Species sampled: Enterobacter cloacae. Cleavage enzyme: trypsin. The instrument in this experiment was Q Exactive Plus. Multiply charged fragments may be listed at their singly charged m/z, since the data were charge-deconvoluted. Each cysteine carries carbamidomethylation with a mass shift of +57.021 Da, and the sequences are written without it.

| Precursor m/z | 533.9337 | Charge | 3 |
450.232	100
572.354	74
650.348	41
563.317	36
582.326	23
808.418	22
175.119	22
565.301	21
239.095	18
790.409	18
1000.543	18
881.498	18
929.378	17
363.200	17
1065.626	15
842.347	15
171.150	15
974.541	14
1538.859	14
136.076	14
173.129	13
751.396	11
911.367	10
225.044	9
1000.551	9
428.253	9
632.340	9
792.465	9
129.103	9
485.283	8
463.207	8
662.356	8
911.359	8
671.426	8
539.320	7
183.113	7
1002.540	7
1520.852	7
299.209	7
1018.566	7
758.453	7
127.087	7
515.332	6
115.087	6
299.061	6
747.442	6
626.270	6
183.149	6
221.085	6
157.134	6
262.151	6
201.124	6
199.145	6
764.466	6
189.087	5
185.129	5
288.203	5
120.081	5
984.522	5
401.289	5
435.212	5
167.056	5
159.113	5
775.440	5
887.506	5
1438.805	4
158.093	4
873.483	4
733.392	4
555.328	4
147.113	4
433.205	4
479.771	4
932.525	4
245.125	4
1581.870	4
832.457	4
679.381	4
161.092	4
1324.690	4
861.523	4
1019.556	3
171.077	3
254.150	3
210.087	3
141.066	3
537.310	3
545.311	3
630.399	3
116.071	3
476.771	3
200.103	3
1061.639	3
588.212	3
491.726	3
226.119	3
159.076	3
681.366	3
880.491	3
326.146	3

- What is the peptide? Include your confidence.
  STHHYTDSVGNILR
How sure: 99%

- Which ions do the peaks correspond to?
  immonium Y: 136.076
y1-NH3: 158.093
a2: 161.092
b2-H2O: 171.077
y1: 175.119
b2: 189.087
y2: 288.203
b3: 326.146
y3: 401.289
a4: 435.212
b4: 463.207
y4: 515.332
y5-NH3: 555.328
y5: 572.354
b5: 626.270
y6: 671.426
y7: 758.453
b7: 842.347
y8: 873.483
b8-H2O: 911.367
b8: 929.378

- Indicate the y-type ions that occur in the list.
  y1, y2, y3, y4, y5, y6, y7 and y8.